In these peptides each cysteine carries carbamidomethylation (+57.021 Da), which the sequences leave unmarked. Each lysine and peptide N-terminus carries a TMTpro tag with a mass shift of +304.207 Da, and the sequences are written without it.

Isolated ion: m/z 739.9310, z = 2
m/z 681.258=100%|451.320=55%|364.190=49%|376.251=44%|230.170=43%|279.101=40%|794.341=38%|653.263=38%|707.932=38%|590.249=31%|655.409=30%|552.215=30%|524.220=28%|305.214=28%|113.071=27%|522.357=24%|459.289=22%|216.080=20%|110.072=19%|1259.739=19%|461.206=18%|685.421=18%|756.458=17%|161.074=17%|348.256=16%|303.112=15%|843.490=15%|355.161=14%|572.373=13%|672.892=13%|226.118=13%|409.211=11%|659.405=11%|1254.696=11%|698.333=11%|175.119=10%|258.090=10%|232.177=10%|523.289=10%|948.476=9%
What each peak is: 451.320: y1 | 655.409: y3 | 756.458: y4 | 843.490: y5 | 376.251: b1 | 523.289: b2 | 459.289: b2-CH4SO | 572.373: b3-CH4SO | 659.405: b4-CH4SO | 348.256: a1 | 707.932: precursor-CH4SO^2 | 305.214: intact tag
Proposed peptide: AM[Oxidation]LSTGFK
Certainty: confident, 99%
Modifications: oxidation on M2; Elemental formula: C54[13C]14H113N11[15N]4O18S; Theoretical neutral mass: 1477.8460 Da; Precursor error: +1.0 ppm; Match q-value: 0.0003; Observed mass: 1477.847 Da; Order not shown by the fragments: G6-F7

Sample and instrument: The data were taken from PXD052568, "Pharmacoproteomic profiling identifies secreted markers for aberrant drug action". In terms of species, the sample is from Homo sapiens. The study profiled the effects of 46 drugs and 8 tool compounds with different levels of liver-injury concern on the secretome of HepaRG hepatocyte-like cells, using TMT-based proteomics. Intracellular thermal proteome profiling was used to link dysregulated mechanisms to extracellular markers. Recorded for this sample: strain: HepaRG. Enzyme: trypsin.